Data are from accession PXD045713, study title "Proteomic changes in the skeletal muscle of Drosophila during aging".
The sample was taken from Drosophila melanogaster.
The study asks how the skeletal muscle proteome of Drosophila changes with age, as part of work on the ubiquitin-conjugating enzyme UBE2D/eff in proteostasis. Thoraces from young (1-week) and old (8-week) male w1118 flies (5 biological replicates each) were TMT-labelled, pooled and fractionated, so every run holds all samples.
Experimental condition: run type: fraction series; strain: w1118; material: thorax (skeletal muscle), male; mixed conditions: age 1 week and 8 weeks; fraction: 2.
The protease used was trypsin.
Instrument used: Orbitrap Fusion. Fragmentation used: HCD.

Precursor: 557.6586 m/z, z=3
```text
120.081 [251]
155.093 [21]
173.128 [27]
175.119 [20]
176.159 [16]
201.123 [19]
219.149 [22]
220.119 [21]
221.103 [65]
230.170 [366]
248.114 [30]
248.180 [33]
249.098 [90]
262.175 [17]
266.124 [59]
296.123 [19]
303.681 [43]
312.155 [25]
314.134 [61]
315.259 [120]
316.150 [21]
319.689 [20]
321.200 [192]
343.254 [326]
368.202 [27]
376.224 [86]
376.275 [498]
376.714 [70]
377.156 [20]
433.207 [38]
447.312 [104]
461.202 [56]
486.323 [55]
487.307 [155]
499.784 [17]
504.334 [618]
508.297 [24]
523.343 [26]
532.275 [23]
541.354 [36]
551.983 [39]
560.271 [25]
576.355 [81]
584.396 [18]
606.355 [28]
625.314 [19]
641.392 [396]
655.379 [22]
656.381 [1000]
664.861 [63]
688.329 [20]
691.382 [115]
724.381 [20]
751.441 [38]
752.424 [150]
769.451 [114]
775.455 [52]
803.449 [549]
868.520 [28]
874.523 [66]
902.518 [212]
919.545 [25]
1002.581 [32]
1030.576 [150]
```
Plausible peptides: {"(tmt)-LPTDFVQHQK(tmt)": "secure, 99%"}
PTMs: a TMT 6/10/11-plex tag on the N-terminus and a TMT 6/10/11-plex tag on K10
Theoretical neutral mass: 1669.9557 Da
Share of listed intensity explained: 84%
Bonds covered: 8 of 9
Protein: Xaa-Pro aminopeptidase ApepP (ApepP, Q9VJG0)
Protein positions: 243-252
Taxon: Drosophila melanogaster
Measured neutral mass: 1669.954 Da
Stretches of unproven order: P2-T3
Fragment annotation: 120.081 -> Imm-F; 230.170 -> tag ion; 266.124 -> internal QH; 296.123 -> internal PTD-H2O; 314.134 -> internal PTD; 315.259 -> a1; 321.200 -> y3 2+; 343.254 -> b1; 376.275 -> y1; 376.714 -> y4-NH3 2+; 461.202 -> internal PTDF; 486.323 -> y2-H2O; 487.307 -> y2-NH3; 499.784 -> y6-NH3 2+; 504.334 -> y2; 508.297 -> y6 2+; 523.343 -> b3-H2O; 541.354 -> b3; 551.983 -> prec-NH3 3+; 560.271 -> internal PTDFV; 641.392 -> y3; 656.381 -> b4; 664.861 -> y9 2+; 688.329 -> internal PTDFVQ; 751.441 -> y4-H2O; 752.424 -> y4-NH3; 769.451 -> y4; 775.455 -> a5; 803.449 -> b5; 868.520 -> y5; 874.523 -> a6; 902.518 -> b6; 1002.581 -> a7; 1030.576 -> b7